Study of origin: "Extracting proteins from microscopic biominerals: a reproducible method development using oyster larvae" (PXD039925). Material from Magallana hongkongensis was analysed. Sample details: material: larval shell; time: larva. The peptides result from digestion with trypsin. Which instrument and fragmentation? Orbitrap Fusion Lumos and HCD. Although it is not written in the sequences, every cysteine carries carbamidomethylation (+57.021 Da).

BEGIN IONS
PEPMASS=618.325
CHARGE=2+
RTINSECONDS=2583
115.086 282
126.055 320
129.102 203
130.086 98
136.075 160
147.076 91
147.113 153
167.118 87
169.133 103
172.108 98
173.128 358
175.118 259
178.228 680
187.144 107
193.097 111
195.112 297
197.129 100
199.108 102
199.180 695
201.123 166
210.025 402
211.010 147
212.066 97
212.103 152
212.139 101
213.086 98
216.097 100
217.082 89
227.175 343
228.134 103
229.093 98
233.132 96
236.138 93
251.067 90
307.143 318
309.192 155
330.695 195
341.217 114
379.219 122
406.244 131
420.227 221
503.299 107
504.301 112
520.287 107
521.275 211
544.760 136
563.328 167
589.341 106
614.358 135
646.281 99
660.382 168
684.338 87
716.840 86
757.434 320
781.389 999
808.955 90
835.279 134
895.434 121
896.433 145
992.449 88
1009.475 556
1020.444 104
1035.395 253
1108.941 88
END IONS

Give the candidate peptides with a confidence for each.
* LLNNPYTLCK, probability 0.99

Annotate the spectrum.
y1-H2O 129.10; y1-NH3 130.09; immonium Y 136.08; y1 147.11; a2 199.18; b2 227.18; y2 307.14; b3 341.22; y3 420.23; y4 521.28; y5 684.34; y6 781.39; y7 895.43; y8-NH3 992.45; y8 1009.48

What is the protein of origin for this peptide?
Uncharacterized protein (A0A8W8L0A8, Magallana gigas), residues 94 to 103 (other genes whose proteins hold it: 2).